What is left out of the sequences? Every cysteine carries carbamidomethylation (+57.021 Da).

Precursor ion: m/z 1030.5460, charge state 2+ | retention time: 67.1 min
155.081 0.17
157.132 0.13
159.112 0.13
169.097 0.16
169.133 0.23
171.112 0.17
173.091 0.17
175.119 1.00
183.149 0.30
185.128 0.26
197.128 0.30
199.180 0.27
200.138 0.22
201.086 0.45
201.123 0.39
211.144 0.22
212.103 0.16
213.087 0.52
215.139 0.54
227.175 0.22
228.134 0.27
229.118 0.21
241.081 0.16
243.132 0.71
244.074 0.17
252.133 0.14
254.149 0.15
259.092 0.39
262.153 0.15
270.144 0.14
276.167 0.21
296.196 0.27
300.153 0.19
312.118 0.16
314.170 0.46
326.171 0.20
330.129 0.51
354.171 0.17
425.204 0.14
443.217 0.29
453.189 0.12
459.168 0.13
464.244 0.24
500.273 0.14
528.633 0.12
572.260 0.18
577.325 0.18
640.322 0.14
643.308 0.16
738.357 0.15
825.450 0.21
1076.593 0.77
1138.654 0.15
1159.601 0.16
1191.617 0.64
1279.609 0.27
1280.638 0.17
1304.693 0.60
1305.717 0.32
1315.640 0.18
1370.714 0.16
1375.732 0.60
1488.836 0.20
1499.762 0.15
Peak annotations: y1+ +R at 175.119, y2+ +T at 276.167, y4+ +TS at 464.244, y5+ +I at 577.325, y10+ at 1076.593, y11+ +D at 1191.617, y12+ +L at 1304.693, y13+ +A at 1375.732, y14+ +L at 1488.836, b2+ +IE at 243.132, b3+ +A at 314.170, b4+ +E at 443.217, b5+ +E at 572.260, b4-H2O+ at 425.204, b7-H2O+ at 738.357, a2+ at 215.139, internal LA-CO at 157.132, internal EA-CO at 173.091, internal LA at 185.128, internal EA at 201.086, internal LD-CO at 201.123, internal LD at 229.118, internal EE-H2O at 241.081, internal EE at 259.092, internal ALD at 300.153, internal EAE-H2O at 312.118, internal EAE at 330.129, internal EAEE at 459.168
Best candidate: IEAEELALDGTEIVITSTR
Confidence: confident, 99%
PTMs: none; Elemental formula: C88H150N22O34; Calculated monoisotopic mass: 2059.0685 Da; Bonds covered: 12 of 18; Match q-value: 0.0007; Precursor neutral mass: 2059.077 Da; Stretches of unproven order: I1-E2, G10-V14, T16-S17

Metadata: The proteins were cleaved with trypsin. Fragmentation: HCD.